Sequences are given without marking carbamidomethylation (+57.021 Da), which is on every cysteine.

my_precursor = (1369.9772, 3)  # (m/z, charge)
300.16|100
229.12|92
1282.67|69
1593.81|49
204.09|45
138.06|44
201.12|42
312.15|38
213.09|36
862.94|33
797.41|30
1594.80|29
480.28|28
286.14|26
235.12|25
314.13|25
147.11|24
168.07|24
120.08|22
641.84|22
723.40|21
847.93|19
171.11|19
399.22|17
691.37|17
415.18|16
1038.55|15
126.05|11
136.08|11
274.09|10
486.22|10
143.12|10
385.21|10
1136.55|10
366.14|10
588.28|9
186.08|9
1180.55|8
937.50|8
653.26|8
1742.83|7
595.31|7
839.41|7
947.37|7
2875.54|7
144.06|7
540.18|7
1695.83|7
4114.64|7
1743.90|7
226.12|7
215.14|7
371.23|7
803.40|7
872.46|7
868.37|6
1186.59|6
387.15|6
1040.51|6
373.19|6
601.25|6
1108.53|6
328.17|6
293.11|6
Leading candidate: VEAVDADCSPQFSQICSYEIITPDVPFTVDKDGYIK as its M+1 isotope
Match probability: 50%
Other candidates: VEAVDADCSPQFSQ[Deamidated]ICSYEIITPDVPFTVDKDGYIK (confidence 20%); VEAVDADCSPQ[Deamidated]FSQICSYEIITPDVPFTVDKDGYIK (confidence 20%)
From protein: Calsyntenin-1 (CLSTN1, O94985) | Protein positions: 185-220 | Organism: Homo sapiens
Ions assigned (first sequence):
* 147.11 = y1
* 480.28 = y4
* 595.31 = y5
* 723.40 = y6
* 937.50 = y8
* 1038.55 = y9
* 1282.67 = y11
* 641.84 = y11(2+)
* 691.37 = y12(2+)
* 1593.81 = y14
* 797.41 = y14(2+)
* 847.93 = y15(2+)
* 229.12 = b2
* 300.16 = b3
* 399.22 = b4
* 947.37 = b9
* 839.41 = y15-17(2+)
* 201.12 = a2
* 371.23 = a4
* 143.12 = int AV-28
* 171.11 = int AV
* 213.09 = int PD
* 215.14 = int IT
* 226.12 = int PQ
* 286.14 = int AVD
* 293.11 = int YE
* 312.15 = int PDV
* 314.13 = int TPD
* 373.19 = int PQF
* 415.18 = int EAVD
* 540.18 = int CSYE
* 588.28 = int PQFSQ
* 120.08 = F immonium
* 136.08 = Y immonium

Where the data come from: The analysed material came from Homo sapiens. CSF proteins reduced (DTT), alkylated (iodoacetamide), trypsin digested; nanoUPLC C18 HSS T3 column, 120 min gradient; Q Exactive DDA Top12; Progenesis label-free quantification, Mascot search. Sample details: material: cerebrospinal fluid; method: label-free nanoLC-MS/MS, Q Exactive DDA Top12. Peptide fragmentation: HCD.